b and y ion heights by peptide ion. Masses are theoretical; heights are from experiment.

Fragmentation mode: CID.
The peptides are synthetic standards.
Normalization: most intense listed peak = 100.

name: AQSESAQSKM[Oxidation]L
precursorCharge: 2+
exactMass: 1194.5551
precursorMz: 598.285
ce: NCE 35
ms2:
  - [532.737, 100.0, "b10++"]
  - [996.467, 100.0, "y9"]
  - [917.432, 98.2, "b9"]
  - [494.264, 60.0, "y4"]
  - [780.392, 52.7, "y7"]
  - [279.137, 40.0, "y2"]
  - [498.737, 21.8, "y9++"]
  - [702.305, 21.8, "b7"]
  - [200.103, 20.0, "b2"]
  - [562.766, 20.0, "y10++"]
  - [574.247, 20.0, "b6"]
  - [622.323, 18.2, "y5"]
  - [789.337, 18.2, "b8"]
  - [909.435, 18.2, "y8"]
  - [407.232, 16.4, "y3"]
  - [693.360, 16.4, "y6"]
  - [503.210, 14.6, "b5"]
  - [416.178, 10.9, "b4"]
  - [390.700, 9.1, "y7++"]
  - [459.220, 7.3, "b9++"]
  - [287.135, 5.5, "b3"]
  - [1064.468, 3.6, "b10"]
  - [455.221, 1.8, "y8++"]

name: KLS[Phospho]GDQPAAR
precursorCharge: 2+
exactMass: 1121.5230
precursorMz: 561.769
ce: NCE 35
ms2:
  - [542.305, 100.0, "y5"]
  - [714.353, 58.0, "y7"]
  - [414.246, 54.0, "y4"]
  - [581.233, 43.0, "b5"]
  - [881.351, 23.0, "y8"]
  - [709.292, 19.0, "b6"]
  - [242.186, 17.0, "b2"]
  - [497.721, 17.0, "y9++"]
  - [948.419, 12.0, "b9"]
  - [474.713, 11.0, "b9++"]
  - [466.206, 10.0, "b4"]
  - [657.331, 8.0, "y6"]
  - [175.119, 7.0, "y1"]
  - [409.185, 7.0, "b3"]
  - [994.435, 6.0, "y9"]
  - [441.179, 5.0, "y8++"]
  - [877.382, 5.0, "b8"]
  - [317.193, 4.0, "y3"]
  - [355.149, 4.0, "b6++"]
  - [246.156, 3.0, "y2"]
  - [439.194, 3.0, "b8++"]
  - [403.676, 2.0, "b7++"]
  - [806.344, 1.0, "b7"]

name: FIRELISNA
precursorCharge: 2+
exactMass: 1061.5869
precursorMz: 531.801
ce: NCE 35
ms2:
  - [772.472, 100.0, "b6"]
  - [487.277, 54.0, "b8++"]
  - [291.130, 36.0, "y3"]
  - [659.388, 26.0, "b5"]
  - [859.504, 25.0, "b7"]
  - [404.214, 18.0, "y4"]
  - [802.442, 14.0, "y7"]
  - [273.655, 12.0, "b4++"]
  - [417.261, 12.0, "b3"]
  - [204.098, 9.0, "y2"]
  - [430.255, 6.0, "b7++"]
  - [458.267, 5.0, "y8++"]
  - [646.341, 5.0, "y6"]
  - [261.160, 3.0, "b2"]
  - [386.739, 2.0, "b6++"]
  - [517.298, 2.0, "y5"]
  - [546.303, 2.0, "b4"]
  - [915.526, 1.0, "y8"]

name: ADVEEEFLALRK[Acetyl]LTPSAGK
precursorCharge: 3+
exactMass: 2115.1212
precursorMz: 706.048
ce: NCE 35
ms2:
  - [916.002, 100.0, "y16++"]
  - [851.480, 83.0, "y15++"]
  - [722.378, 74.0, "b12++"]
  - [965.536, 52.0, "y17++"]
  - [592.362, 43.0, "y11++"]
  - [560.304, 39.0, "y6"]
  - [786.959, 37.0, "y14++"]
  - [829.443, 26.0, "b14++"]
  - [500.301, 25.0, "y9++"]
  - [459.256, 22.0, "y5"]
  - [556.843, 17.0, "y10++"]
  - [673.388, 17.0, "y7"]
  - [843.493, 14.0, "y8"]
  - [820.336, 11.0, "b7"]
  - [933.420, 11.0, "b8"]
  - [648.904, 10.0, "y12++"]
  - [778.920, 9.0, "b13++"]
  - [1004.457, 9.0, "b9"]
  - [637.325, 7.0, "b11++"]
  - [1117.541, 7.0, "b10"]
  - [544.225, 6.0, "b5"]
  - [957.004, 6.0, "b17++"]
  - [415.182, 5.0, "b4"]
  - [1023.049, 5.0, "y18++"]
  - [286.140, 4.0, "b3"]
  - [1273.642, 2.0, "b11"]
  - [985.515, 1.0, "b18++"]

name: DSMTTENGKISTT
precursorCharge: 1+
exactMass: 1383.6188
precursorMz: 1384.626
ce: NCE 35
ms2:
  - [1077.488, 100.0, "b10"]
  - [1269.599, 31.0, "y12"]
  - [1265.568, 19.0, "b12"]
  - [1164.520, 16.0, "b11"]
  - [964.404, 13.0, "b9"]
  - [720.389, 9.0, "y7"]
  - [836.309, 9.0, "b8"]
  - [1051.527, 7.0, "y10"]
  - [606.346, 6.0, "y6"]
  - [950.479, 5.0, "y9"]
  - [1182.567, 5.0, "y11"]
  - [779.288, 4.0, "b7"]
  - [849.431, 4.0, "y8"]
  - [549.324, 3.0, "y5"]
  - [665.245, 3.0, "b6"]

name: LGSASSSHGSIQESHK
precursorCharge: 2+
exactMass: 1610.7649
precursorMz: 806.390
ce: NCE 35
ms2:
  - [885.442, 100.0, "y8"]
  - [1022.501, 58.1, "y9"]
  - [733.337, 51.6, "b15++"]
  - [727.337, 48.4, "b8"]
  - [1241.576, 38.7, "b13"]
  - [721.337, 35.5, "y14++"]
  - [741.389, 35.5, "y6"]
  - [1328.608, 35.5, "b14"]
  - [1109.533, 32.3, "y10"]
  - [371.204, 29.0, "y3"]
  - [628.305, 22.6, "y5"]
  - [642.302, 22.6, "y12++"]
  - [871.390, 22.6, "b10"]
  - [984.474, 22.6, "b11"]
  - [784.358, 19.4, "b9"]
  - [828.421, 19.4, "y7"]
  - [749.848, 16.1, "y15++"]
  - [1112.533, 16.1, "b12"]
  - [1196.565, 16.1, "y11"]
  - [598.786, 12.9, "y11++"]
  - [1283.597, 12.9, "y12"]
  - [500.246, 9.7, "y4"]
  - [677.821, 9.7, "y13++"]
  - [416.214, 6.5, "b5"]
  - [1465.667, 6.5, "b15"]
  - [392.683, 3.2, "b9++"]
  - [503.246, 3.2, "b6"]
  - [511.754, 3.2, "y9++"]
  - [590.278, 3.2, "b7"]

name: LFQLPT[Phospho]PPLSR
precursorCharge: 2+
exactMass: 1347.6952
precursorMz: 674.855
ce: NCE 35
ms2:
  - [847.407, 100.0, "y7"]
  - [389.218, 41.0, "b3"]
  - [502.302, 34.0, "b4"]
  - [569.341, 34.0, "y5"]
  - [618.313, 20.0, "y10++"]
  - [544.779, 17.0, "y9++"]
  - [960.491, 16.0, "y8"]
  - [424.207, 12.0, "y7++"]
  - [750.355, 6.0, "y6"]
  - [261.160, 5.0, "b2"]
  - [780.369, 5.0, "b6"]
  - [1088.550, 4.0, "y9"]
  - [262.151, 3.0, "y2"]
  - [599.355, 3.0, "b5"]
  - [472.288, 2.0, "y4"]
  - [480.749, 2.0, "y8++"]
  - [1087.559, 2.0, "b9"]
  - [375.235, 1.0, "y3"]
  - [1174.591, 1.0, "b10"]

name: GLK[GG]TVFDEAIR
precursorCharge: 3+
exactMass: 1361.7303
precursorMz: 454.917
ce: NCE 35
ms2:
  - [375.693, 100.0, "y6++"]
  - [596.820, 80.0, "y9++"]
  - [603.310, 74.0, "y5"]
  - [613.367, 49.0, "b5"]
  - [359.240, 47.0, "y3"]
  - [750.378, 43.0, "y6"]
  - [488.283, 42.0, "y4"]
  - [438.235, 33.0, "b7++"]
  - [302.158, 28.0, "y5++"]
  - [288.203, 24.0, "y2"]
  - [380.721, 23.0, "b6++"]
  - [307.187, 22.0, "b5++"]
  - [502.756, 21.0, "b8++"]
  - [413.251, 18.0, "b3"]
  - [594.817, 14.0, "b10++"]
  - [760.435, 14.0, "b6"]
  - [171.113, 11.0, "b2"]
  - [538.275, 9.0, "b9++"]
  - [175.119, 8.0, "y1"]
  - [244.645, 8.0, "y4++"]
  - [475.751, 8.0, "y8++"]
  - [425.227, 6.0, "y7++"]
  - [514.298, 6.0, "b4"]
  - [875.462, 3.0, "b7"]

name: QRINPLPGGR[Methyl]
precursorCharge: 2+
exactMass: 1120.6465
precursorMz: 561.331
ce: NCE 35
ms2:
  - [722.431, 100.0, "b6"]
  - [837.494, 92.0, "y8"]
  - [610.367, 89.0, "y6"]
  - [400.230, 82.0, "y4"]
  - [724.410, 47.0, "y7"]
  - [933.526, 43.0, "b9"]
  - [512.294, 36.0, "b4"]
  - [285.167, 25.0, "b2"]
  - [189.135, 18.0, "y1"]
  - [497.301, 18.0, "y9++"]
  - [513.314, 15.0, "y5"]
  - [303.178, 10.0, "y3"]
  - [398.251, 9.0, "b3"]
  - [467.267, 8.0, "b9++"]
  - [876.505, 6.0, "b8"]
  - [305.687, 5.0, "y6++"]
  - [362.709, 4.0, "y7++"]
  - [819.484, 4.0, "b7"]
  - [246.156, 3.0, "y2"]
  - [410.245, 3.0, "b7++"]
  - [609.347, 3.0, "b5"]
  - [361.719, 2.0, "b6++"]
  - [419.251, 2.0, "y8++"]
  - [257.161, 1.0, "y5++"]

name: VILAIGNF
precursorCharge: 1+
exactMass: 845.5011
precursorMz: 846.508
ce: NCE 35
ms2:
  - [681.429, 100.0, "b7"]
  - [510.365, 74.0, "b5"]
  - [397.281, 62.0, "b4"]
  - [567.386, 46.0, "b6"]
  - [634.356, 40.0, "y6"]
  - [450.235, 36.0, "y4"]
  - [521.272, 31.0, "y5"]
  - [326.244, 10.0, "b3"]
  - [337.151, 7.0, "y3"]
  - [280.129, 5.0, "y2"]
  - [747.440, 1.0, "y7"]

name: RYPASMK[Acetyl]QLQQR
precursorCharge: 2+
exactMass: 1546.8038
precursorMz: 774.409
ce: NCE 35
ms2:
  - [1228.647, 100.0, "y10"]
  - [1391.710, 49.0, "y11"]
  - [1004.498, 34.0, "b8"]
  - [1117.582, 34.0, "b9"]
  - [1373.699, 34.0, "b11"]
  - [1245.641, 30.0, "b10"]
  - [876.440, 21.0, "b7"]
  - [706.334, 14.0, "b6"]
  - [1060.557, 14.0, "y8"]
  - [614.827, 13.0, "y10++"]
  - [303.178, 10.0, "y2"]
  - [320.172, 10.0, "b2"]
  - [530.782, 10.0, "y8++"]
  - [842.484, 10.0, "y6"]
  - [973.525, 10.0, "y7"]
  - [672.379, 9.0, "y5"]
  - [559.295, 8.0, "b9++"]
  - [575.294, 8.0, "b5"]
  - [544.320, 7.0, "y4"]
  - [488.262, 6.0, "b4"]
  - [502.753, 6.0, "b8++"]
  - [696.359, 6.0, "y11++"]
  - [431.236, 5.0, "y3"]
  - [1131.594, 5.0, "y9"]
  - [687.353, 4.0, "b11++"]
  - [623.324, 3.0, "b10++"]
  - [353.671, 2.0, "b6++"]
  - [438.723, 2.0, "b7++"]
  - [487.266, 2.0, "y7++"]

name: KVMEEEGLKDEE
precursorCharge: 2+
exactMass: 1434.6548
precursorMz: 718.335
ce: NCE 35
ms2:
  - [644.808, 100.0, "b11++"]
  - [916.444, 93.0, "b8"]
  - [1208.499, 80.0, "y10"]
  - [580.287, 66.0, "b10++"]
  - [1044.539, 57.0, "b9"]
  - [520.225, 51.0, "y4"]
  - [690.330, 49.0, "y6"]
  - [1307.567, 41.0, "y11"]
  - [948.416, 34.0, "y8"]
  - [1159.566, 31.0, "b10"]
  - [746.339, 29.0, "b6"]
  - [654.287, 27.0, "y11++"]
  - [1077.458, 27.0, "y9"]
  - [819.373, 24.0, "y7"]
  - [617.296, 17.0, "b5"]
  - [488.254, 10.0, "b4"]
  - [633.309, 10.0, "y5"]
  - [803.360, 10.0, "b7"]
  - [392.130, 8.0, "y3"]
  - [359.211, 6.0, "b3"]
  - [228.171, 4.0, "b2"]
  - [277.103, 4.0, "y2"]
  - [373.673, 4.0, "b6++"]
  - [1288.609, 3.0, "b11"]
  - [410.190, 1.0, "y7++"]
  - [522.773, 1.0, "b9++"]
  - [604.753, 1.0, "y10++"]

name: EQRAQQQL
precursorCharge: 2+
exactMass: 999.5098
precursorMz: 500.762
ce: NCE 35
ms2:
  - [435.215, 100.0, "b7++"]
  - [371.186, 36.8, "b6++"]
  - [414.210, 31.6, "b3"]
  - [741.364, 31.6, "b6"]
  - [260.160, 24.6, "y2"]
  - [388.219, 24.6, "y3"]
  - [243.127, 21.1, "b4++"]
  - [613.305, 21.1, "b5"]
  - [587.315, 17.5, "y5"]
  - [743.416, 17.5, "y6"]
  - [485.247, 15.8, "b4"]
  - [372.212, 7.0, "y6++"]
  - [436.241, 7.0, "y7++"]
  - [516.278, 7.0, "y4"]
  - [258.108, 5.3, "b2"]
  - [307.156, 1.8, "b5++"]

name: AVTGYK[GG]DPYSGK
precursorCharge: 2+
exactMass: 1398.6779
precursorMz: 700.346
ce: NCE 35
ms2:
  - [615.293, 100.0, "y10++"]
  - [551.282, 68.0, "y5"]
  - [849.410, 39.0, "b7"]
  - [564.770, 28.0, "y9++"]
  - [666.309, 28.0, "y6"]
  - [908.447, 21.0, "y7"]
  - [734.383, 14.0, "b6"]
  - [664.828, 12.0, "y11++"]
  - [1128.532, 12.0, "y9"]
  - [627.293, 9.0, "b11++"]
  - [536.259, 8.0, "y8++"]
  - [1229.580, 8.0, "y10"]
  - [1071.510, 7.0, "y8"]
  - [1109.526, 7.0, "b9"]
  - [291.166, 6.0, "y3"]
  - [492.245, 6.0, "b5"]
  - [454.230, 5.0, "y4"]
  - [454.727, 4.0, "y7++"]
  - [473.735, 4.0, "b8++"]
  - [1196.558, 4.0, "b10"]
  - [1253.580, 4.0, "b11"]
  - [272.160, 3.0, "b3"]
  - [555.267, 3.0, "b9++"]
  - [598.783, 3.0, "b10++"]
  - [329.182, 2.0, "b4"]
  - [204.134, 1.0, "y2"]
  - [425.209, 1.0, "b7++"]